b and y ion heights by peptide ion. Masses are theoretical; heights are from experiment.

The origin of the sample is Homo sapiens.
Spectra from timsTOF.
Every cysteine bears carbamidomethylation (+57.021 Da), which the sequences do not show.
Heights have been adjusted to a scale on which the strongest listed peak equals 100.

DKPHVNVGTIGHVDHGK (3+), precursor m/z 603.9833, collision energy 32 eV
204.134 ... 44 y2
244.129 ... 20 b2
341.182 ... 25 b3
341.193 ... 35 y3
346.180 ... 33 b6(2+)
346.677 ... 19 y6(2+)
375.188 ... 32 y7(2+)
395.714 ... 10 b7(2+)
424.225 ... 26 b8(2+)
431.730 ... 13 y8(2+)
456.220 ... 15 y4
474.749 ... 35 b9(2+)
478.241 ... 8 b4
482.254 ... 29 y9(2+)
510.765 ... 22 y10(2+)
555.289 ... 57 y5
559.801 ... 23 b11(2+)
560.299 ... 49 y11(2+)
577.309 ... 18 b5
617.320 ... 37 y12(2+)
628.331 ... 41 b12(2+)
666.855 ... 36 y13(2+)
677.865 ... 13 b13(2+)
691.352 ... 15 b6
692.347 ... 47 y6
735.378 ... 63 b14(2+)
735.384 ... 35 y14(2+)
749.369 ... 100 y7
783.910 ... 70 y15(2+)
790.421 ... 20 b7
803.908 ... 26 b15(2+)
832.419 ... 35 b16(2+)
847.442 ... 19 b8
862.453 ... 27 y8
948.490 ... 41 b9
963.501 ... 12 y9
1020.522 ... 13 y10
1061.574 ... 11 b10
1118.595 ... 11 b11
1119.591 ... 15 y11
1233.633 ... 14 y12
1255.654 ... 23 b12
1332.702 ... 8 y13

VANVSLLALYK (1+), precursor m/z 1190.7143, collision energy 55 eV
423.260 ... 94 y3
494.297 ... 91 y4
720.465 ... 61 y6
768.461 ... 50 b8
807.497 ... 57 y7
881.545 ... 100 b9

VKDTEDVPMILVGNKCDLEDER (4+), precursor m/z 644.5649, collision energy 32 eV
304.162 ... 59 y2
419.188 ... 46 y3
532.737 ... 76 y8(2+)
548.231 ... 67 y4
573.288 ... 39 b5
589.759 ... 27 y9(2+)
618.270 ... 57 y10(2+)
661.315 ... 46 y5
667.804 ... 57 y11(2+)
688.315 ... 72 b6
724.346 ... 100 y12(2+)
776.342 ... 39 y6
780.888 ... 41 y13(2+)
787.383 ... 59 b7
846.408 ... 38 y14(2+)
884.436 ... 21 b8
894.935 ... 47 y15(2+)
900.455 ... 59 b16(2+)
936.373 ... 51 y7
944.469 ... 34 y16(2+)
1001.982 ... 14 y17(2+)
1015.477 ... 75 b9
1064.468 ... 25 y8
1128.561 ... 92 b10
1178.511 ... 32 y9
1235.532 ... 43 y10
1241.645 ... 31 b11
1334.600 ... 38 y11
1447.685 ... 20 y12

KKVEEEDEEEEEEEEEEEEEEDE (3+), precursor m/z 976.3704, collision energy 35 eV
392.130 ... 41 y3
429.714 ... 90 b7(2+)
494.235 ... 44 b8(2+)
558.756 ... 70 b9(2+)
623.278 ... 62 b10(2+)
650.215 ... 30 y5
687.799 ... 23 b11(2+)
743.393 ... 51 b6
752.320 ... 60 b12(2+)
816.842 ... 66 b13(2+)
908.300 ... 48 y7
945.884 ... 70 b15(2+)
987.463 ... 20 b8
1010.405 ... 56 b16(2+)
1037.343 ... 59 y8
1074.927 ... 77 b17(2+)
1139.448 ... 100 b18(2+)
1203.969 ... 53 b19(2+)
1268.491 ... 33 b20(2+)
1333.012 ... 50 b21(2+)
1424.471 ... 27 y11

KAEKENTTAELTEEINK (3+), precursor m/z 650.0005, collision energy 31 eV
503.282 ... 100 y4
608.314 ... 49 b11(2+)
632.325 ... 54 y5
733.373 ... 75 y6
801.410 ... 53 b7
846.457 ... 34 y7
902.458 ... 56 b8
910.450 ... 72 y16(2+)
1046.536 ... 48 y9

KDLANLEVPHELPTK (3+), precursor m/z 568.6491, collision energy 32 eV
411.229 ... 100 y7(2+)
442.248 ... 33 b8(2+)
458.297 ... 22 y4
542.293 ... 22 b5
623.825 ... 34 b11(2+)
655.377 ... 32 b6
680.367 ... 59 b12(2+)
724.399 ... 12 y6
730.909 ... 43 y13(2+)
784.420 ... 36 b7
821.452 ... 32 y7
883.488 ... 30 b8
920.520 ... 20 y8
1049.563 ... 39 y9

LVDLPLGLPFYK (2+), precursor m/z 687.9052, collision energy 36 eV
213.160 ... 59 b2
310.176 ... 33 y2
328.187 ... 100 b3
441.271 ... 24 b4
538.324 ... 9 b5
554.297 ... 90 y4
667.381 ... 24 y5
724.403 ... 20 y6
821.513 ... 12 b8
837.487 ... 26 y7
934.540 ... 76 y8
1047.624 ... 31 y9
1162.651 ... 32 y10